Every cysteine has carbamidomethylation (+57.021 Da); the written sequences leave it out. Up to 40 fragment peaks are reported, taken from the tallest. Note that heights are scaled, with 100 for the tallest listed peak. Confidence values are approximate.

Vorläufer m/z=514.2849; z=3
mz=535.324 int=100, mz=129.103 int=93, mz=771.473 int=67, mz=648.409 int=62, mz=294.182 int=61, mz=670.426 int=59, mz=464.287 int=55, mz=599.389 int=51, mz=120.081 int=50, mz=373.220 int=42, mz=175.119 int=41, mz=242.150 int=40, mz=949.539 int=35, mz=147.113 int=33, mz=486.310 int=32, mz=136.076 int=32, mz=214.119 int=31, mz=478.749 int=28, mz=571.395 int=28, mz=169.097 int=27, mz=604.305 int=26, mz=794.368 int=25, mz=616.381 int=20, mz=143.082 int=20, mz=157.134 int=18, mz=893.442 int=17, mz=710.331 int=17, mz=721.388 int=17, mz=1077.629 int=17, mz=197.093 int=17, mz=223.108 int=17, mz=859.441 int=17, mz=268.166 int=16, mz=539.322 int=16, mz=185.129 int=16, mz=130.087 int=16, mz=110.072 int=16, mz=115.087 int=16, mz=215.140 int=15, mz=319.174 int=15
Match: VNSYKDSVIAGLFK, 99%
Modifications: none; Chemical formula: C71H113N17O21; Calculated mass: 1539.8297 Da; Error: +2.1 ppm; Backbone bonds with an ion: 10 of 13; Residues whose order the peaks leave open: S3-Y4, D6-S7, G11-L12
Interpreted peaks:
mz,ion
120.081,immonium F
129.103,y1-H2O
130.087,y1-NH3
136.076,immonium Y
147.113,y1
157.134,internal IA-CO
185.129,internal IA
197.093,b2-NH3
214.119,b2
242.150,internal IAG
268.166,y5++
294.182,y2
464.287,y4
535.324,y5
539.322,y10++
648.409,y6
721.388,y13++
794.368,b7
893.442,b8
949.539,y9
1077.629,y10
Looks chimeric with: AALTALLPTR, charge 2, m/z 513.82; its peaks: b2 143.082, y1 175.119, y3 373.220, y5 599.389, y6 670.426, y7 771.473

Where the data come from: The sample under study is from Frankia alni ACN14a. Conditions of this sample: strain: ACN14a. Digestion of the proteins employed trypsin. Instrument = Q Exactive.